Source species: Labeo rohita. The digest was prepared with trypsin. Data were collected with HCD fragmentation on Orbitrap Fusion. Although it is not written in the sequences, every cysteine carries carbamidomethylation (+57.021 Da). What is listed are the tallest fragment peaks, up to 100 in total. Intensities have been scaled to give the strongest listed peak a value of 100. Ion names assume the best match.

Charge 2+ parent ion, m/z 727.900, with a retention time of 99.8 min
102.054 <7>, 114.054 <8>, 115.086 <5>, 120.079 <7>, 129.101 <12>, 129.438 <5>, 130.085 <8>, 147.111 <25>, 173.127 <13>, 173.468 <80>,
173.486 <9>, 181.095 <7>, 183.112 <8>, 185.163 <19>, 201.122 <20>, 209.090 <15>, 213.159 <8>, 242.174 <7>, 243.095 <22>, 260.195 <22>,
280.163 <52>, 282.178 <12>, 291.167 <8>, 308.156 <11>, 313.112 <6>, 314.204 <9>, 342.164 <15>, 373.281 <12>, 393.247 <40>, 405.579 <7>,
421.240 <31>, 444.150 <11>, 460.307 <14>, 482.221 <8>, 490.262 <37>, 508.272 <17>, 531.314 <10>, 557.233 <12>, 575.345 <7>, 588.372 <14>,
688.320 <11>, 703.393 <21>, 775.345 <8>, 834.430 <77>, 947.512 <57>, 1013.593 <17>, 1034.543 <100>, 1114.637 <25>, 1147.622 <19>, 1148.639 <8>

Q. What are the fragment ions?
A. 129.101 (y1-H2O), 130.085 (y1-NH3), 147.111 (y1), 173.127 (LS-CO internal), 181.095 (a2), 183.112 (LS-H2O internal), 185.163 (VL-CO internal), 201.122 (LS internal), 209.090 (b2), 213.159 (VL internal), 260.195 (y2), 280.163 (a3), 308.156 (b3), 314.204 (LSI internal), 373.281 (y3), 393.247 (a4), 421.240 (b4), 460.307 (y4), 490.262 (b5-H2O), 508.272 (b5), 588.372 (y5), 703.393 (y6), 834.430 (y7), 947.512 (y8), 1034.543 (y9), 1147.622 (y10)

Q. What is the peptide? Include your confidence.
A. [Gln->pyro-Glu]-QPVLSIMDQSIIK
Est. probability: 99%

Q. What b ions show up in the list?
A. b2, b3, b4 and b5.

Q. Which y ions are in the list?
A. y1, y2, y3, y4, y5, y6, y7, y8, y9 and y10.

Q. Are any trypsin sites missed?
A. No missed sites.

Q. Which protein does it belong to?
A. unspecific monooxygenase (ROHU_014134, A0A498NUV7), residues 79 to 91; the same sequence is also encoded elsewhere (other genes: 3).